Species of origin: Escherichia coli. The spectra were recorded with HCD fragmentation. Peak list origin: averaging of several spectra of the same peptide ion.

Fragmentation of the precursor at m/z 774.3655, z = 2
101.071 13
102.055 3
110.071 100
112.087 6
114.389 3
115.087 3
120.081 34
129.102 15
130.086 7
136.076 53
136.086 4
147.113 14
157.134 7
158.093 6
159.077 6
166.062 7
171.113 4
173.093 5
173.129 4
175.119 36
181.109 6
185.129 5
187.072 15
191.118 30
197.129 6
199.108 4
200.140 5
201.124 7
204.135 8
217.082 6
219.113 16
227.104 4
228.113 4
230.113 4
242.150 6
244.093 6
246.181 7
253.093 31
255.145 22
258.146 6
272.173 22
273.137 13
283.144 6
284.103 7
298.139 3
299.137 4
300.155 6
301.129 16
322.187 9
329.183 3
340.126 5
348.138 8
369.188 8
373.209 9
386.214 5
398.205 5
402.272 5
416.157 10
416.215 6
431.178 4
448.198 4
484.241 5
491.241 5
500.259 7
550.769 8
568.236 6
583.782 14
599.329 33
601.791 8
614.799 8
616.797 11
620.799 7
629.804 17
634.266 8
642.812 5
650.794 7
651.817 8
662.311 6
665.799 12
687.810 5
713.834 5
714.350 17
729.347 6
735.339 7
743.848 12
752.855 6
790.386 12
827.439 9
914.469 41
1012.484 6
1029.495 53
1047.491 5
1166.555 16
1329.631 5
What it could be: {"AFYHDSLDVNNPR": 0.99}
Molecular formula: C68H98N20O22
Monoisotopic mass: 1546.7165 Da
Bonds covered: 11 of 12
Taxon: Escherichia coli
Identified fragments: 175.119 (y1) | 272.173 (y2) | 386.214 (y3) | 500.259 (y4) | 599.329 (y5) | 714.350 (y6) | 827.439 (y7) | 914.469 (y8) | 1029.495 (y9) | 1166.555 (y10) | 583.782 (y10++) | 1329.631 (y11) | 219.113 (b2) | 634.266 (b5) | 158.093 (y1-NH3) | 255.145 (y2-NH3) | 369.188 (y3-NH3) | 191.118 (a2) | 173.129 (SL-CO internal) | 201.124 (SL internal) | 253.093 (HD internal) | 273.137 (YH-CO internal) | 301.129 (YH internal) | 340.126 (HDS internal) | 416.157 (YHD internal) | 431.178 (DSLD internal) | 448.198 (FYH internal) | 110.071 (imm. H) | 112.087 (imm. R-NH3) | 120.081 (imm. F) | 136.076 (imm. Y)